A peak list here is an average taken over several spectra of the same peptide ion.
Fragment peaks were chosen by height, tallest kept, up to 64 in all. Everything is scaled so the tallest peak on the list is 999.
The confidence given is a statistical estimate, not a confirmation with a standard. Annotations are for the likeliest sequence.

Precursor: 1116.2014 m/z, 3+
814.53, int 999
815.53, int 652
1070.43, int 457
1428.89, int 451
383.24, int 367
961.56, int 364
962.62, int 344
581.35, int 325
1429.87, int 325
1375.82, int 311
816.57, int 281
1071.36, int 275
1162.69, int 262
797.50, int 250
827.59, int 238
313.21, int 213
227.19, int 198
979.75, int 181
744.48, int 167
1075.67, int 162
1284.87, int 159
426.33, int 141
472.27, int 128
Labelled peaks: b6-H2O (581.35), b7-H2O (744.48), y7-H2O (797.50), y23-H2O+++ or y15++ (827.59), b18++ (979.75), y20++ (1070.43), y9 (1075.67), y10 (1162.69)
Top hit: EEGLGIYSC[Carbamidomethyl]VVANEGNHQGGLSLFPVDLEN[Deamidated]K
Confidence: outside chance
Runners-up: EEGLGIYSC[Carbamidomethyl]VVANEGN[Deamidated]HQGGLSLFPVDLENK (outside chance); EEGLGIYSC[Carbamidomethyl]VVAN[Deamidated]EGNHQGGLSLFPVDLENK (outside chance)

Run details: The sample material stems from Zea mays. Precursors were fragmented using HCD. Fragment m/z values are accurate only to about 0.5.